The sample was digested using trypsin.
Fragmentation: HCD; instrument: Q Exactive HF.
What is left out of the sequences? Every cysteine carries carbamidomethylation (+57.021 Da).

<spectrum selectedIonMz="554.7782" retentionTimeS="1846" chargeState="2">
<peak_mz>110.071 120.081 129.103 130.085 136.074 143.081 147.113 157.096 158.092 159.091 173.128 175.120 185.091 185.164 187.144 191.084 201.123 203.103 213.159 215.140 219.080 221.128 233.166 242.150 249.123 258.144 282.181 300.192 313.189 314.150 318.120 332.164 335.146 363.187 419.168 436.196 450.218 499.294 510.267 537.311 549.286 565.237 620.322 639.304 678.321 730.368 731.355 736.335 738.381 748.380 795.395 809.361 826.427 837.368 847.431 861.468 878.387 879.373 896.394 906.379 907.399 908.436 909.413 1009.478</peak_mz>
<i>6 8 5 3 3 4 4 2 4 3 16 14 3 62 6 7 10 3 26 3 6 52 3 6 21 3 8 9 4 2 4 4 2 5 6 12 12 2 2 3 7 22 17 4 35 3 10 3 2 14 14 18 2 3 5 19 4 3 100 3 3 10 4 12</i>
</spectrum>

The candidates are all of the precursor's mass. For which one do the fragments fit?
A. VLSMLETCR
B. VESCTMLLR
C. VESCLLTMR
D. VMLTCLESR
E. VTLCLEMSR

Which one? A, VLSMLETCR.

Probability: 0.99
Ion assignments:
896.394 y(7)
185.164 a(2)
678.321 y(5)
213.159 b(2)
565.237 y(4)
809.361 y(6)
173.128 internal-LS-CO
175.120 y(1)
436.196 y(3)
1009.478 y(8)
201.123 internal-LS
300.192 b(3)
282.181 b(3)-H2O
191.084 internal-SM-CO
219.080 internal-SM
419.168 y(3)-NH3
318.120 y(2)-NH3
878.387 y(7)-H2O
332.164 internal-LSM
158.092 y(1)-NH3
879.373 y(7)-NH3
335.146 y(2)
314.150 internal-LSM-H2O